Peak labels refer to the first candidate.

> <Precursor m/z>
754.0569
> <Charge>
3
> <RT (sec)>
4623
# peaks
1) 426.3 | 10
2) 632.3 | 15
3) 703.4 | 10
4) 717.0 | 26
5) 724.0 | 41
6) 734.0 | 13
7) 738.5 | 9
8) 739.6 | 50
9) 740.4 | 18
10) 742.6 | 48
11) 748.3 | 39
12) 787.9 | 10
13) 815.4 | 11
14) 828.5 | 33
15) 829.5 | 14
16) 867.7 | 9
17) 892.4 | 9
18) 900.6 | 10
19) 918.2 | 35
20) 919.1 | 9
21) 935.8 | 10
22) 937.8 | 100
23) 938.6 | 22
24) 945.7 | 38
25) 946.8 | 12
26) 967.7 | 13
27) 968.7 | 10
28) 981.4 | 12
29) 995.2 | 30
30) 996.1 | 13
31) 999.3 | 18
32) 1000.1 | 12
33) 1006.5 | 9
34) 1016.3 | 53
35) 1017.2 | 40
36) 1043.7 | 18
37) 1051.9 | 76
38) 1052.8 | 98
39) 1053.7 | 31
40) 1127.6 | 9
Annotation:
426.3  b2
632.3  y5
717.0  b10²⁺
748.3  precursor-H2O³⁺
815.4  b5
828.5  y7
829.5  y7+i
867.7  y14²⁺
918.2  y15²⁺
945.7  b14²⁺
967.7  y16²⁺
995.2  b15²⁺
1043.7  b16²⁺
Sequence: (+229.16)-PVTC(+57.02)QTTVC(+57.02)RPVTC(+57.02)VPR [99%]
Formula: C91[13C]4H163N28[15N]O28S3
Calculated mass: 2259.1489 Da
Intensity explained: 28%
Neutral mass: 2259.149 Da

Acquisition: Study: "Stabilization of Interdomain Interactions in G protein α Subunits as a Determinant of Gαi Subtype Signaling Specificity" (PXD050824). Sample origin: Homo sapiens. Digestion of the proteins employed trypsin. The instrument was Orbitrap Fusion, and the fragmentation method was CID. Fragments were measured at unit resolution, so match them within 0.5 m/z.